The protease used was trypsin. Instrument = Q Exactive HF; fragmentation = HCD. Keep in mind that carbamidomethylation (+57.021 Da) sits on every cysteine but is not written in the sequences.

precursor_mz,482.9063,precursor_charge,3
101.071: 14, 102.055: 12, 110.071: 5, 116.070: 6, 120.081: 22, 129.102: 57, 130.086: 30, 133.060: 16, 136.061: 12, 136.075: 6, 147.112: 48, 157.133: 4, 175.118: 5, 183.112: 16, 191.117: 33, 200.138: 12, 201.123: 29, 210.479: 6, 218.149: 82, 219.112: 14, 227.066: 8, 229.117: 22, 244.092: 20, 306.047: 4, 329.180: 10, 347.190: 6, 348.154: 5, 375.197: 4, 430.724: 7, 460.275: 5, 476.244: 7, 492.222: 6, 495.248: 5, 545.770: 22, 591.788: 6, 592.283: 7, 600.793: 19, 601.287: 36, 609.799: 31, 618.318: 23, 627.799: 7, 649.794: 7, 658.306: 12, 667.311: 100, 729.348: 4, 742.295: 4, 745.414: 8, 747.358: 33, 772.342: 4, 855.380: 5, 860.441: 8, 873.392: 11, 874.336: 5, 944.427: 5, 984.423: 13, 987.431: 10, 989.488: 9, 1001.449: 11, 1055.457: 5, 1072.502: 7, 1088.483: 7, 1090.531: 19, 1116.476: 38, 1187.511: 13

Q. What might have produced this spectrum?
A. IDQTEDRELEAK (0.99)

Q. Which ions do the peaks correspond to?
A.
147.112: y1+
218.149: y2+
347.190: y3+
460.275: y4+
745.414: y6+
860.441: y7+
430.724: y7++
989.488: y8+
495.248: y8++
1090.531: y9+
545.770: y9++
609.799: y10++
667.311: y11++
229.117: b2+
987.431: b8+
129.102: y1-H2O+
130.086: y1-NH3+
200.138: y2-H2O+
600.793: y10-H2O++
601.287: y10-NH3++
658.306: y11-H2O++
201.123: a2+
329.180: a3+
244.092: internal DQ
101.071: imm. Q
102.055: imm. E

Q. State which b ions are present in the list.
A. b2 and b8.

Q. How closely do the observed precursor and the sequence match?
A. Theoretical m/z 482.9072; mass error -1.9 ppm.